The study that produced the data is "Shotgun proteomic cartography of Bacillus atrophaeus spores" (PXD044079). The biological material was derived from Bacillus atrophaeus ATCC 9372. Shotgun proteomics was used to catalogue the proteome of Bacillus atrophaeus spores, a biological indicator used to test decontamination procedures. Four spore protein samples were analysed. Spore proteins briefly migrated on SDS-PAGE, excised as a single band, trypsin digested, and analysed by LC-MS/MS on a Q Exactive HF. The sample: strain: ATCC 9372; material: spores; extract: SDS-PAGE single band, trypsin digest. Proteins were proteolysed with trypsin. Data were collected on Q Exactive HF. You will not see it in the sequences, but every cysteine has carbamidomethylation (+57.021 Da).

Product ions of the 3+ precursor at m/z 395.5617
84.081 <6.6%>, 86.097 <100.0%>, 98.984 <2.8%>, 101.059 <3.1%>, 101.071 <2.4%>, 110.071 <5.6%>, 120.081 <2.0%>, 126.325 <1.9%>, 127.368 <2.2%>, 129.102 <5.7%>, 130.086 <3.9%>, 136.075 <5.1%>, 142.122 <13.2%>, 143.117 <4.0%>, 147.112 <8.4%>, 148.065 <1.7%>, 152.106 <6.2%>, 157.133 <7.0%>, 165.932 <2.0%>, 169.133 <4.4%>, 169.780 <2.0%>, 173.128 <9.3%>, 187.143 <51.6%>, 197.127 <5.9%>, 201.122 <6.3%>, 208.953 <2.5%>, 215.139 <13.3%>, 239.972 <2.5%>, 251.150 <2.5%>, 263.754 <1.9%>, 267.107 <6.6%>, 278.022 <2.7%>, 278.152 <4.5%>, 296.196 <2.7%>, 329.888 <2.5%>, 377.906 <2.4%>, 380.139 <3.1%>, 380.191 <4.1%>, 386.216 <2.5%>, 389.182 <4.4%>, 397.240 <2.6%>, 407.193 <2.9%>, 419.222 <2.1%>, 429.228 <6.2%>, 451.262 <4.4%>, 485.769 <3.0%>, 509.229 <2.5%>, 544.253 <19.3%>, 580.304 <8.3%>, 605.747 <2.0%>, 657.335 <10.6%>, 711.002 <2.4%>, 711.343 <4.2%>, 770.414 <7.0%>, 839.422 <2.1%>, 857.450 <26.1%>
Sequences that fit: {"LTLSLIHEMK": "confident, 99%"}
Mods: none
Chemical formula: C53H93N13O15S
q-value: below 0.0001
Taxon: Bacillus atrophaeus
Stretches of unproven order: L1-T2
Matched peaks: 84.081 imm K-NH3 | 86.097 imm L/I | 110.071 imm H | 129.102 y1-H2O | 130.086 y1-NH3 | 147.112 y1 | 173.128 internal-LS-CO | 187.143 a2 | 197.127 b2-H2O | 201.122 internal-LS | 215.139 b2 | 251.150 internal-IH | 267.107 internal-HE | 278.152 y2 | 380.191 internal-IHE | 389.182 y3-H2O | 397.240 b4-H2O | 407.193 y3 | 429.228 y7²⁺ | 451.262 internal-SLIH | 485.769 y8²⁺ | 544.253 y4 | 657.335 y5 | 770.414 y6 | 857.450 y7